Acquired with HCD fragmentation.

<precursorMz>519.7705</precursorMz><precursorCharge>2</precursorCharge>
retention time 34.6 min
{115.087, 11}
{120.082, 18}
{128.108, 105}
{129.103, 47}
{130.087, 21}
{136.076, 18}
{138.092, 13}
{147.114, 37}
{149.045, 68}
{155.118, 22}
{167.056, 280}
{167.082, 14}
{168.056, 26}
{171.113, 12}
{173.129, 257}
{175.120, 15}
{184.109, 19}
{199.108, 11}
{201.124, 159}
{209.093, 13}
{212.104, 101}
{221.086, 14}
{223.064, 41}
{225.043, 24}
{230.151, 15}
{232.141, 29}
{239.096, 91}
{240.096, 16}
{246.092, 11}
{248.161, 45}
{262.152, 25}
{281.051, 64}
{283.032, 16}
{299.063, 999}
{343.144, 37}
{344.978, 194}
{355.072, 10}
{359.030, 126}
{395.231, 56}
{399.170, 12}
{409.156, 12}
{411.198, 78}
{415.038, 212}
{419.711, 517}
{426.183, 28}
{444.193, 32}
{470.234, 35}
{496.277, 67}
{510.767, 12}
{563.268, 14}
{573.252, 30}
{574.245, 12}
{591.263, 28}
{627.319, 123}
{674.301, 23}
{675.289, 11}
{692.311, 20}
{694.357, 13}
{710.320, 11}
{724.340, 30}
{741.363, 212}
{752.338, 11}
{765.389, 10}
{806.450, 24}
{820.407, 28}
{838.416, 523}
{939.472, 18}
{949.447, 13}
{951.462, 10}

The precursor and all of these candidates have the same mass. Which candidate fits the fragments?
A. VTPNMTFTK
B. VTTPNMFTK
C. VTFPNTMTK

Answer: A
b and y ion matches: 11 for A, 8 for B and 7 for C.

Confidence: almost certain
Peak annotations:
120.082: immonium F
129.103: y1-H2O
130.087: y1-NH3
147.114: y1
171.113: int. TP-CO
173.129: a2
184.109: int. PN-CO
199.108: int. TP
201.124: b2
212.104: int. PN
230.151: y2-H2O
246.092: int. NM
248.161: y2
343.144: int. PNM
395.231: y3
411.198: y7-NH3++
419.711: y7++
444.193: int. TPNM
470.234: y8++
496.277: y4
510.767: p-H2O++
591.263: int. PNMTF
627.319: y5
692.311: int. PNMTFT
724.340: y6-NH3
741.363: y6
820.407: y7-H2O
838.416: y7
939.472: y8